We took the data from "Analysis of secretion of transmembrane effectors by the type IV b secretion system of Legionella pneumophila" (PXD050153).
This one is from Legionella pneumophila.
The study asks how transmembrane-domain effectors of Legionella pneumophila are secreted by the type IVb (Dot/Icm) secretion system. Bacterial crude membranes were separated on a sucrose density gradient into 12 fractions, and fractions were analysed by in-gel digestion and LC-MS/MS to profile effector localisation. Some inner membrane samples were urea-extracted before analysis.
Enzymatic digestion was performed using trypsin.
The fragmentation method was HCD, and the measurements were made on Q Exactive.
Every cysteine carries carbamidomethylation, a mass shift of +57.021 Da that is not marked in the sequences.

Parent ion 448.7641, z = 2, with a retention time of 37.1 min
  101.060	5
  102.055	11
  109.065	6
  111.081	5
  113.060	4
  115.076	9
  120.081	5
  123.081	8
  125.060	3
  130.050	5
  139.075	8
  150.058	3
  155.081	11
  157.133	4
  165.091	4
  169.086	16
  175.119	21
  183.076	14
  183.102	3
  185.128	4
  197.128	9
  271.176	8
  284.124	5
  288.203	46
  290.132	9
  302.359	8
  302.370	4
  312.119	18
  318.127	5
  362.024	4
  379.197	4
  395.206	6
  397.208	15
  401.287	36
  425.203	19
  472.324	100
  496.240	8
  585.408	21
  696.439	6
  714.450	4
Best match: (-17.03)-QAEIAILR, probability 0.99
Chemical formula: C40H69N11O12
Precursor mass error: +1.0 ppm
Bond coverage: 6 of 7
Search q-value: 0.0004
Precursor neutral mass: 895.514 Da
Peak assignments: [(175.12, "y1+"), (288.20, "y2+"), (401.29, "y3+"), (472.32, "y4+"), (585.41, "y5+"), (714.45, "y6+"), (183.08, "b2+"), (312.12, "b3+"), (425.20, "b4+"), (496.24, "b5+"), (271.18, "y2-NH3+"), (696.44, "y6-H2O+"), (155.08, "a2+"), (284.12, "a3+"), (397.21, "a4+"), (157.13, "internal IA-CO"), (185.13, "internal IA"), (102.06, "imm(E)")]